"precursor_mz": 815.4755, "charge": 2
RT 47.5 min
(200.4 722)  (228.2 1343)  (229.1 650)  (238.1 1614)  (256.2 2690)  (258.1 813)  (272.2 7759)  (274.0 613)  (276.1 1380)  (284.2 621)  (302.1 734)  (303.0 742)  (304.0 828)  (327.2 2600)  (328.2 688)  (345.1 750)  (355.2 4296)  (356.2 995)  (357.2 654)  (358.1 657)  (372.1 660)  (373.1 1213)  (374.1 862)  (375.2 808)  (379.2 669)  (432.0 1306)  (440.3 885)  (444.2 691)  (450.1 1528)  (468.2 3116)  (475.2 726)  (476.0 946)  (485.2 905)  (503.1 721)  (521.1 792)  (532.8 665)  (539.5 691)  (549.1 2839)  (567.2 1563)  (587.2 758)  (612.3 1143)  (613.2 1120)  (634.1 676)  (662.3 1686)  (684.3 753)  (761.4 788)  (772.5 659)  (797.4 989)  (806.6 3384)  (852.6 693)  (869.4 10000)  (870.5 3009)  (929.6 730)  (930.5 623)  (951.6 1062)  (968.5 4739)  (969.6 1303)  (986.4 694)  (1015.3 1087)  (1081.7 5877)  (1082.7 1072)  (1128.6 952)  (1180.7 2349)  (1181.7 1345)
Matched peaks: 475.2 = y5, 772.5 = y8 +ALI, 869.4 = y9 +P, 968.5 = y10 +V, 485.2 = y10^2, 1081.7 = y11 +I, 1180.7 = y12 +V, 379.2 = b4, 450.1 = b5 +A, 549.1 = b6 +V, 662.3 = b7 +I, 761.4 = b8 +V, 929.6 = b10 +PA, 228.2 = y2-H2O, 684.3 = y7-NH3, 951.6 = y10-NH3, 274.0 = b3-H2O, 432.0 = b5-H2O, 521.1 = a6, 806.6 = precursor-H2O^2, 870.5 = y9 iso1, 969.6 = y10 iso1, 1082.7 = y11 iso1, 1181.7 = y12 iso1
Best match: GHPSAVIVPALIASAAR
P(correct): 0.99
Modifications: none; Molecular formula: C73H124N22O20; Theoretical neutral mass: 1628.9362 Da; Intensity explained: 49%; Protein: Uncharacterized protein YxeQ (yxeQ, P54956); Position in protein: 101-117; Protein's organism: Bacillus subtilis; Observed mass: 1628.936 Da; Residues whose order the peaks leave open: G1-S4, A13-R17

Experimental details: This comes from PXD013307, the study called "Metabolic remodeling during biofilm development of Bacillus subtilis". The sample was obtained from Bacillus subtilis subsp. subtilis NCIB 3610 = ATCC 6051 = DSM 10. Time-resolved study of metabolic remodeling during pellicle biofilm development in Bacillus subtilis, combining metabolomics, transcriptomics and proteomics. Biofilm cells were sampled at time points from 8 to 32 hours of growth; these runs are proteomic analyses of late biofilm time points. Digest: trypsin. Fragmentation | HCD. Fragment masses are of low resolution, good to about 0.5 m/z.